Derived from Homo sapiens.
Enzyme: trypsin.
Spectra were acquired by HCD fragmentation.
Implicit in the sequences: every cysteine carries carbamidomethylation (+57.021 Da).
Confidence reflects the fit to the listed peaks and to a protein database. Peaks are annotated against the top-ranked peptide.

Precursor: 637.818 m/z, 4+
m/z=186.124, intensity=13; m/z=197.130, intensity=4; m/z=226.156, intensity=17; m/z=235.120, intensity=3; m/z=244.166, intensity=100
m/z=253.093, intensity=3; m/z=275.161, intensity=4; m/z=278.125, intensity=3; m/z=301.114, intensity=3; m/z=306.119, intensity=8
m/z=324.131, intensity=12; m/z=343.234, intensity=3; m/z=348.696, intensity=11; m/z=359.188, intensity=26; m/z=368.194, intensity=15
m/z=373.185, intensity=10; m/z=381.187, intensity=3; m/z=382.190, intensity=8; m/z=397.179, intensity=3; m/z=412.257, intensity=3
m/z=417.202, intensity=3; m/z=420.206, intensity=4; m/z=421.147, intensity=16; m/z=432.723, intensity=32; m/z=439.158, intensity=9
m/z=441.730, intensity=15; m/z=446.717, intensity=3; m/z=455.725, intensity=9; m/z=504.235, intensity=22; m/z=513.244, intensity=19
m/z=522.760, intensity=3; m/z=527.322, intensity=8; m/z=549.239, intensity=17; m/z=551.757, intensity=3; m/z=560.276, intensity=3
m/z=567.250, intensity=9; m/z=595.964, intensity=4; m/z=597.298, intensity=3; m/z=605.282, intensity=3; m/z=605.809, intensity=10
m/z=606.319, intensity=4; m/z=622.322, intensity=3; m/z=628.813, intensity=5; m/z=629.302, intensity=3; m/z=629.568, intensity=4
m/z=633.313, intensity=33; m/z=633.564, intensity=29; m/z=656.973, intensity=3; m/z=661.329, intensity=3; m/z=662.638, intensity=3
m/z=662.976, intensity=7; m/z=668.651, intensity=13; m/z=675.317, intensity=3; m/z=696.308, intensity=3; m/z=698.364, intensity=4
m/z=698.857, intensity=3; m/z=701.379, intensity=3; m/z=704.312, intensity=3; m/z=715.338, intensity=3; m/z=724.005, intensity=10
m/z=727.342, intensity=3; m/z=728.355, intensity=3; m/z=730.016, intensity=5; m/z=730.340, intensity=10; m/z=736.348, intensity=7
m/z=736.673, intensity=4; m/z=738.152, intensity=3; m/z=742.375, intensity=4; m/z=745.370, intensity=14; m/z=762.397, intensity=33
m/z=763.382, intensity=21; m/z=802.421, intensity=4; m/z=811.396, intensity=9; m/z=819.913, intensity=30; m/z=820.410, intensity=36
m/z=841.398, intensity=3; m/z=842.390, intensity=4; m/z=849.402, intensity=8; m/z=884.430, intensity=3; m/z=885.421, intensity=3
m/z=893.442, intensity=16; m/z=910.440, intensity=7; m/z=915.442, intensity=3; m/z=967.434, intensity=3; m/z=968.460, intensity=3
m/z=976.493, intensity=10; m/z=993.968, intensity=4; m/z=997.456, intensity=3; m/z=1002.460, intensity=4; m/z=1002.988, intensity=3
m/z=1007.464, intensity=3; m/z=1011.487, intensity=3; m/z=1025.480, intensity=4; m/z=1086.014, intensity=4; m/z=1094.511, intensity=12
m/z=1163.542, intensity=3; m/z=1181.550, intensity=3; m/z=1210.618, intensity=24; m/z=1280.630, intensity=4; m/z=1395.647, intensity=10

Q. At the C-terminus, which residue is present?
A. Lysine, i.e. K.

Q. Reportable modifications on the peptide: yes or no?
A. Yes, the peptide carries deamidation on N9.

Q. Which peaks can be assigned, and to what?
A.
mz,ion
244.166,y_2+ +PK
343.234,y_3+ +V
527.322,y_5+ +PS
701.379,y_7+ +SS
802.421,y_8+ +T
976.493,y_10+ +SS
1210.618,y_12+ +PH
605.809,y_12++
698.364,y_14++ +GK
762.397,y_16++ +GA
819.913,y_17++ +N(deam)
893.442,y_18++ +F
595.964,y_18+++
661.329,y_20+++ +PV
742.375,y_22+++ +DK
324.131,b_3+ +EGH
439.158,b_4+ +D
567.250,b_5+ +K
763.382,b_7+ +PV
382.190,b_7++
910.440,b_8+ +F
455.725,b_8++
1025.480,b_9+ +N(deam)
513.244,b_9++
1011.487,b_20++
226.156,y_2-H2O+
412.257,y_4-H2O+
597.298,y_12-NH3++
811.396,y_17-NH3++
884.430,y_18-H2O++
306.119,b_3-H2O+
421.147,b_4-H2O+
549.239,b_5-H2O+
745.370,b_7-H2O+
373.185,b_7-H2O++
446.717,b_8-H2O++
1007.464,b_9-H2O+
504.235,b_9-H2O++
915.442,b_18-H2O++
1002.460,b_20-H2O++
1094.511,b_22-H2O++
633.313,precursor-H2O++++
633.564,precursor-NH3++++
186.124,int(GK)
197.130,int(PV)
235.120,int(PH)
253.093,int(HD)
301.114,int(N(deam)GAG)
381.187,int(HDK)
820.410,y_17++ 13C

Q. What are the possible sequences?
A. {"EGHDKPVFN(deam)GAGKPHSSTSSPSVPK": "99%"}

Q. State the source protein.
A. Protein SPT2 homolog (SPTY2D1, Q68D10), residues 302 to 326.

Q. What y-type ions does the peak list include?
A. y2, y3, y5, y7, y8, y10, y12, y14, y16, y17, y18, y20 and y22.

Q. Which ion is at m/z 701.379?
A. The peak at m/z 701.379 is the ion y_7+, which here means the last 7 residues (SSPSVPK), charge 1+.

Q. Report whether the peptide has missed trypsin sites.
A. None.